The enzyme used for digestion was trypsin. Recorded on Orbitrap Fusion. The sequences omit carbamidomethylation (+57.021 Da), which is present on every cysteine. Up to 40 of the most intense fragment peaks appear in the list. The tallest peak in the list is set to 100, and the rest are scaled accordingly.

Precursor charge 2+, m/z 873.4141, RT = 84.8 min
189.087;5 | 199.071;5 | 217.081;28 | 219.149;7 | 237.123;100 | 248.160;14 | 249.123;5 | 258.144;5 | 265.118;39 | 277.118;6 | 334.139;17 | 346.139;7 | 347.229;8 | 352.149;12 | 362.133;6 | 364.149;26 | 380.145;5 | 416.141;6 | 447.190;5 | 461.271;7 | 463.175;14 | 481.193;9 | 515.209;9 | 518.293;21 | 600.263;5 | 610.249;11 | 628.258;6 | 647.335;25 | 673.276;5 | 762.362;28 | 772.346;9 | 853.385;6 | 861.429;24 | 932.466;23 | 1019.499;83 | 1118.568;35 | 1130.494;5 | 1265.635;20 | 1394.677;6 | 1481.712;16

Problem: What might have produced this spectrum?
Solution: TYSEFVSAVDEGNVTK 0.99

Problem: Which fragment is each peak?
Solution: 189.087 int(SE-CO) | 199.071 int(SE-H2O) | 217.081 int(SE) | 237.123 a2 | 248.160 y2 | 249.123 int(EF-CO) | 258.144 int(VSA) | 265.118 b2 | 277.118 int(EF) | 334.139 b3-H2O | 346.139 int(SEF-H2O) | 347.229 y3 | 352.149 b3 | 362.133 int(YSE-H2O) | 364.149 int(SEF) | 380.145 int(YSE) | 416.141 int(DEGN) | 461.271 y4 | 481.193 b4 | 518.293 y5 | 600.263 a5 | 610.249 b5-H2O | 628.258 b5 | 647.335 y6 | 762.362 y7 | 861.429 y8 | 932.466 y9 | 1019.499 y10 | 1118.568 y11 | 1265.635 y12 | 1394.677 y13 | 1481.712 y14